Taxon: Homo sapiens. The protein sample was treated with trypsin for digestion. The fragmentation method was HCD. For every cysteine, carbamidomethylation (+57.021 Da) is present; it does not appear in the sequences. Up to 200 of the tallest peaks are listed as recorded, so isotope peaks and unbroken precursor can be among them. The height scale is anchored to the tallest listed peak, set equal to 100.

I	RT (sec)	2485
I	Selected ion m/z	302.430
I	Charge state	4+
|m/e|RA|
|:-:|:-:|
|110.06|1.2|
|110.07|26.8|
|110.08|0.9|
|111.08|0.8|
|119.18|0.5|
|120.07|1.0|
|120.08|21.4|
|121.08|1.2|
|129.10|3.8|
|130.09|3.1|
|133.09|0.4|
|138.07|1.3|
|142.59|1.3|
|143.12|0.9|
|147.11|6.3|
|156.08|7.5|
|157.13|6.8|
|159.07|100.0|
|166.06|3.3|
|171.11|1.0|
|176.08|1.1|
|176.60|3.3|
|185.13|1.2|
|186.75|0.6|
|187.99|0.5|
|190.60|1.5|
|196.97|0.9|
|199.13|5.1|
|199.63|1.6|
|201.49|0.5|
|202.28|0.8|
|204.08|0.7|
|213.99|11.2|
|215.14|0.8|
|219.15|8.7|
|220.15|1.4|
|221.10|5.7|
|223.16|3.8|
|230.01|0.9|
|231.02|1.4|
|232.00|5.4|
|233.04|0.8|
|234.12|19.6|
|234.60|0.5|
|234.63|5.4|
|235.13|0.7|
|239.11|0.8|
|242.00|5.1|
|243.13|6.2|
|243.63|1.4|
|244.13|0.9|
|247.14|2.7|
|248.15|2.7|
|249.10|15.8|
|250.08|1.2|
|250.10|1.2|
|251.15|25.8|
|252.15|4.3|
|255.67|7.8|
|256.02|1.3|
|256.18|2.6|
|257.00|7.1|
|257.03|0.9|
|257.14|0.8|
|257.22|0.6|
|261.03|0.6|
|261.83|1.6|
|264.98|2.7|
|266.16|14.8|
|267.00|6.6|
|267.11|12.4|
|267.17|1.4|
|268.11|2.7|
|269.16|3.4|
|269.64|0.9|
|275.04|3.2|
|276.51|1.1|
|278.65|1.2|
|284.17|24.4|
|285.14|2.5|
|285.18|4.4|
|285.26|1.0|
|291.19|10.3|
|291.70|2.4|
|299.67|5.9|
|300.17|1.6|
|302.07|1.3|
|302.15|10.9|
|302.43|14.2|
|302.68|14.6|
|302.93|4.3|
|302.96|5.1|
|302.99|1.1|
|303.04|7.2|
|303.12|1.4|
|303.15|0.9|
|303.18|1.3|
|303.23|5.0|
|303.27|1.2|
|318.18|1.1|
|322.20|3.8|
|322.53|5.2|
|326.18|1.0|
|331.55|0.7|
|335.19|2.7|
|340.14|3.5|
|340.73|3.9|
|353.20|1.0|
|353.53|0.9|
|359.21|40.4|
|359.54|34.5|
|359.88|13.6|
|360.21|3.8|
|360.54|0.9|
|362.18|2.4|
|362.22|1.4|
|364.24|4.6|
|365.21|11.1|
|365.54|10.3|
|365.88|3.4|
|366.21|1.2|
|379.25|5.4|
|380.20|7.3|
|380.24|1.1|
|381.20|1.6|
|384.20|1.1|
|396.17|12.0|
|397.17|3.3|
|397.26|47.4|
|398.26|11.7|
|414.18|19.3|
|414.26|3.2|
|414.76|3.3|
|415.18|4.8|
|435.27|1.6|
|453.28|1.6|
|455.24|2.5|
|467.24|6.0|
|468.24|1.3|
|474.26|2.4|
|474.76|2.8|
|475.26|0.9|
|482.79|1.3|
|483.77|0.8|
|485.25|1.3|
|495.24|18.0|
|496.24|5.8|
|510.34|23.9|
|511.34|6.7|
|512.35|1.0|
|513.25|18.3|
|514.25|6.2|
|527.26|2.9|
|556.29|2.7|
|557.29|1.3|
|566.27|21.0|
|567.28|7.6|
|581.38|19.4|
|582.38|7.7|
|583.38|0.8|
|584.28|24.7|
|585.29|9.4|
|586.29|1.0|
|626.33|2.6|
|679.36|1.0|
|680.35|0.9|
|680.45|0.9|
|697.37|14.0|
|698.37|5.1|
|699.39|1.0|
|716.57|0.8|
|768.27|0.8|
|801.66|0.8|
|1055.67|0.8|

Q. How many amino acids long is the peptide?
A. It has 10 residues.

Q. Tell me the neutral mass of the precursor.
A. In daltons, 1205.691, from (m/z − 1.00728) × 4.

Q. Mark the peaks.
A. 147.11 y1+; 284.17 y2+; 142.59 y2++; 397.26 y3+; 199.13 y3++; 510.34 y4+; 255.67 y4++; 581.38 y5+; 291.19 y5++; 340.73 y6++; 414.26 y7++; 276.51 y7+++; 482.79 y8++; 322.20 y8+++; 365.21 y9+++; 380.20 b3+; 190.60 b3++; 527.26 b4+; 626.33 b5+; 697.37 b6+; 129.10 y1-H2O+; 130.09 y1-NH3+; 266.16 y2-H2O+; 379.25 y3-H2O+; 362.18 b3-H2O+; 679.36 b6-H2O+; 215.14 a2+; 302.43 precursor++++; 318.18 int(FVA); 364.24 int(ILH); 384.20 int(HFV); 396.17 int(EHF-H2O); 414.18 int(EHF); 435.27 int(AILH); 455.24 int(HFVA); 513.25 int(EHFV); 110.07 imm H; 120.08 imm F; 111.08 imm H 13C; 121.08 imm F 13C; 199.63 y3++ 13C; 256.18 y4++ 13C; 267.17 y2-H2O+ 13C; 285.18 y2+ 13C; 291.70 y5++ 13C; 302.68 precursor++++ 13C; 302.93 precursor++++ 13C2; 365.54 y9+++ 13C; 365.88 y9+++ 13C2; 366.21 y9+++ 13C3; 381.20 b3+ 13C; 397.17 int(EHF-H2O) 13C; 398.26 y3+ 13C; 414.76 y7++ 13C; 415.18 int(EHF) 13C; 511.34 y4+ 13C; 512.35 y4+ 13C2; 514.25 int(EHFV) 13C; 582.38 y5+ 13C; 583.38 y5+ 13C2; 698.37 b6+ 13C

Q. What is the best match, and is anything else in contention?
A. LEHFVAILHK 0.99

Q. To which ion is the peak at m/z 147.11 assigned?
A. m/z 147.11 = y1+; the last residue (K), charge 1+.

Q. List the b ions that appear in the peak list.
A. b3, b4, b5 and b6.

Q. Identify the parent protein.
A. Volume-regulated anion channel subunit LRRC8B (LRRC8B, Q6P9F7), residues 149 to 158.